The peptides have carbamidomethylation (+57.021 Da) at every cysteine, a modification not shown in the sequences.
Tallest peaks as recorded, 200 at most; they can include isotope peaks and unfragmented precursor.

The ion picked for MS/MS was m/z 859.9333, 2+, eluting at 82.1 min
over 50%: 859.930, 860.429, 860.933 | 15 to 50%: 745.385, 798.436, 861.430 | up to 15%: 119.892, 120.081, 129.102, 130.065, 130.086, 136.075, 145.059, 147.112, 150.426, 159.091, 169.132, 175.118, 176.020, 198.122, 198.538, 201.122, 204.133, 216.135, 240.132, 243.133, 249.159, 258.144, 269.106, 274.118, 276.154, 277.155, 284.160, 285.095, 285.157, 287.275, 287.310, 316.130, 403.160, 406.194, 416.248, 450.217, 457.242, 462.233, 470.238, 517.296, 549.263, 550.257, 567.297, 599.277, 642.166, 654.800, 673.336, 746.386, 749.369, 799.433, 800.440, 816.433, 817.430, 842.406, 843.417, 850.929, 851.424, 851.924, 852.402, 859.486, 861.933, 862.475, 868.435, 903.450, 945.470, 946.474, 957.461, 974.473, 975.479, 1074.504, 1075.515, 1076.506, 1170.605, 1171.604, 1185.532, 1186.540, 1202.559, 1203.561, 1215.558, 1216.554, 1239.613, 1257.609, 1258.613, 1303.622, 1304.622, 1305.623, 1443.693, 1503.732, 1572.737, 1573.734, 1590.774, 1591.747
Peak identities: 860.43 = parent^2 isotope, 859.93 = parent^2, 860.93 = parent^2 2nd isotope, 861.43 = parent^2 3rd isotope, 745.39 = y6, 129.10 = y1-H2O, 549.26 = y4, 851.42 = parent-NH3^2, 1303.62 = y11, 276.15 = y2, 974.47 = b9, 147.11 = y1, 159.09 = immonium W, 258.14 = y2-H2O, 816.43 = y7, 1304.62 = y11 isotope, 1074.50 = y9, 850.93 = parent-H2O^2, 462.23 = y3, 851.92 = parent-NH3^2 isotope, 975.48 = b9 isotope, 746.39 = y6 isotope, 130.09 = y1-NH3, 1239.61 = b12-H2O, 1170.61 = b11, 817.43 = y7 isotope, 1171.60 = b11 isotope, 1257.61 = b12, 1075.52 = y9 isotope, 1572.74 = b14, 903.45 = b8, 1202.56 = y10, 1305.62 = y11 2nd isotope, 945.47 = y8, 1573.73 = b14 isotope, 1443.69 = b13, 277.16 = y2 isotope, 1590.77 = y14, 946.47 = a9, 1503.73 = y13, 1258.61 = b12 isotope, 416.25 = b4, 1185.53 = y10-NH3, 957.46 = b9-NH3, 1186.54 = y10-NH3 isotope, 599.28 = internal PVSWE, 216.14 = b2, 285.16 = b3-H2O, 316.13 = internal WE, 470.24 = internal PVSW, 517.30 = b5, 198.12 = b2-H2O, 274.12 = internal SW, 201.12 = internal SL, 403.16 = internal SWE, 284.16 = internal PVS
Candidate sequences:
- KSSLTQEEAPVSWEK | 0.99
Modified residues: none
Chemical formula: C75H119N19O27
Calculated mass: 1717.8523 Da
Error: -0.1 ppm
Bond coverage: 12 of 14
Source protein: Putative Polycomb group protein ASXL2 (ASXL2, Q76L83)
Neutral mass: 1717.852 Da

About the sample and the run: The analysed material came from Homo sapiens. The sample: strain: K562; treatment: none (nuclear proteome); extract: nuclear extract, FASP digest; method: label-free, SAX fractionation; fraction: SAX pH 8. The proteins had been digested by trypsin. Fragmentation was done with HCD.